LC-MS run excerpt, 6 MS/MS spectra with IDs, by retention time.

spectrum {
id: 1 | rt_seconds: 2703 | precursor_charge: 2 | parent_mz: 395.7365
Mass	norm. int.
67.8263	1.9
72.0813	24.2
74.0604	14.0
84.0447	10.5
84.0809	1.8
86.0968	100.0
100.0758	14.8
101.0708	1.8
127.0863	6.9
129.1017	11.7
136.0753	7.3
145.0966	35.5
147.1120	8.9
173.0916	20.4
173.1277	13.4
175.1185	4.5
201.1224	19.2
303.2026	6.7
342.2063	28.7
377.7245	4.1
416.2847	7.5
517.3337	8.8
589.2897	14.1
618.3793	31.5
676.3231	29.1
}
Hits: {"ATTTLGVK": "99%"}
Peak annotations: {"V immonium": 72.08, "T immonium": 74.06, "K-NH3 immonium": 84.08, "L/I immonium": 86.10, "y1-H2O": 129.10, "a2": 145.10, "y1": 147.11, "b2": 173.09, "y3": 303.20, "y4": 416.28, "y5": 517.33, "y6": 618.38}

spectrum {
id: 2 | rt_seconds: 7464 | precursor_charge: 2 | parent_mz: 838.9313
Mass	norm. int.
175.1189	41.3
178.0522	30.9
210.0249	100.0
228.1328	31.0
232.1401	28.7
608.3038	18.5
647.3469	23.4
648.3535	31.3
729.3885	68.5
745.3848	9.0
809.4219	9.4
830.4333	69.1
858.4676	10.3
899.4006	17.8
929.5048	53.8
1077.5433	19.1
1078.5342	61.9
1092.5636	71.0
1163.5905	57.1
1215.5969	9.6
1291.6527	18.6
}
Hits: {"LNASGAAYVTPATLDGR": "99%"}
Peak annotations: {"y1": 175.12, "b2": 228.13, "y2": 232.14, "y7": 729.39, "y8": 830.43, "y9": 929.50, "y10": 1092.56, "y11": 1163.59, "y13": 1291.65}

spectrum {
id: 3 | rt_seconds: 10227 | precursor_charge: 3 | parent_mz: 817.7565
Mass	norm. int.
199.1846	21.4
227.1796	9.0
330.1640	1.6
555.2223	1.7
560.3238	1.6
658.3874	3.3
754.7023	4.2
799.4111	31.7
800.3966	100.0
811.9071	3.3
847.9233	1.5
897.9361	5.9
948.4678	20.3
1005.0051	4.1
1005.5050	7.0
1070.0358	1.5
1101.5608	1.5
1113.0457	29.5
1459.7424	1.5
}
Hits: {"LLSEITTAYTEKEDQAGLEALR": "90%"}
Peak annotations: {"b2": 227.18, "int LSE": 330.16, "y6": 658.39, "y14++": 811.91, "y16++": 897.94, "y17++": 948.47, "y18++": 1005.01, "y18++ isotope": 1005.51, "y10": 1101.56, "y20++": 1113.05, "y13": 1459.74}

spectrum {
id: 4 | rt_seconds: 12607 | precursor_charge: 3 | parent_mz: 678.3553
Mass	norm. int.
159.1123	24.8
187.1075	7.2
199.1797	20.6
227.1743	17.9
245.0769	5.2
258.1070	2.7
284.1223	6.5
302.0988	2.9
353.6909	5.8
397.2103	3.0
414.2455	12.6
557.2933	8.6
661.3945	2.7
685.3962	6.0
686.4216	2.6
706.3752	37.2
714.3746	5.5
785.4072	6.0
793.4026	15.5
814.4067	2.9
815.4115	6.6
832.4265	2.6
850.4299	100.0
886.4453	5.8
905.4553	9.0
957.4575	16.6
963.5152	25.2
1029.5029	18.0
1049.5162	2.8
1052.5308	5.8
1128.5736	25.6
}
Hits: {"SVEQLVDEGLIGSPADLYK": "90%"}
Peak annotations: {"a2": 159.11, "b2": 187.11, "int LI-CO": 199.18, "int LI": 227.17, "int DE": 245.08, "int EQ": 258.11, "int PAD": 284.12, "int DEG": 302.10, "y6++": 353.69, "y7++": 397.21, "b5": 557.29, "y6": 706.38, "y7": 793.40, "y8-H2O": 832.43, "y8": 850.43, "b9": 957.46, "y9": 963.52, "b10-H2O": 1052.53}

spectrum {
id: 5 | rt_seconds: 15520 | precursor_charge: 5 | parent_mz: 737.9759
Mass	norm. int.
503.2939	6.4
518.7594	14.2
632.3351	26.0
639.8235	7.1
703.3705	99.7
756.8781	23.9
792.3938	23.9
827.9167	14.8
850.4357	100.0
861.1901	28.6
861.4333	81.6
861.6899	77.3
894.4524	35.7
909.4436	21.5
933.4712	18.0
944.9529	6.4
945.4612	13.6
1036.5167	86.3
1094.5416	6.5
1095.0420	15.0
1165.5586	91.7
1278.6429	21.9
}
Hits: {"LMTTEQGKPLAEAKGEIAYAASFIEWFAEEAKR": "90%"}
Peak annotations: {"y4": 503.29, "y8++": 518.76, "y5": 632.34, "y10++": 639.82, "y6": 703.37, "y12++": 756.88, "y13++": 792.39, "y14++": 827.92, "y7": 850.44, "y15++": 909.44, "y16++": 944.95, "y16++ isotope": 945.46, "y8": 1036.52, "y19++": 1094.54, "y19++ isotope": 1095.04, "y9": 1165.56, "y10": 1278.64}

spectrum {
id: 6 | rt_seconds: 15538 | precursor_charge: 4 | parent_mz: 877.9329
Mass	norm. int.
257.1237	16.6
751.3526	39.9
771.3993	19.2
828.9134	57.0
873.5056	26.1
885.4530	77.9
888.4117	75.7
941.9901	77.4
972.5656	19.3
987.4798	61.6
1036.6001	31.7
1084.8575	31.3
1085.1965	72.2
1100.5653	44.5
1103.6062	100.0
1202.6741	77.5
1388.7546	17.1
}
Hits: {"GAQPLGEEGKGDSDWVLLDLNDVIVHMMTAAAR": "90%"}
Peak annotations: {"b3": 257.12, "y7": 751.35, "y14++": 771.40, "y15++": 828.91, "y16++": 885.45, "y8": 888.41, "y17++": 941.99, "y9": 987.48, "y30+++": 1084.86, "y30+++ isotope": 1085.20, "y10": 1100.57}

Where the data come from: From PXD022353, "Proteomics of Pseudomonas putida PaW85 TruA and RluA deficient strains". The sample was sourced from Pseudomonas putida KT2440. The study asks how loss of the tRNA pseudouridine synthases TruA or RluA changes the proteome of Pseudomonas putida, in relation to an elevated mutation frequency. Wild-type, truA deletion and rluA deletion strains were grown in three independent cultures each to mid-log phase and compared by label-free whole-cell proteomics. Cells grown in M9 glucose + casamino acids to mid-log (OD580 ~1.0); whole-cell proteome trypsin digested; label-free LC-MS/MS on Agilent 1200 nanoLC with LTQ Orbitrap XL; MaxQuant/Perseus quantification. The sample: strain: PaW85 (KT2440 isogenic); material: whole cells; genotype: rluA deletion; medium: M9 glucose + casamino acids; time: mid-log phase. enzyme=trypsin. Note that the instrument was LTQ Orbitrap XL.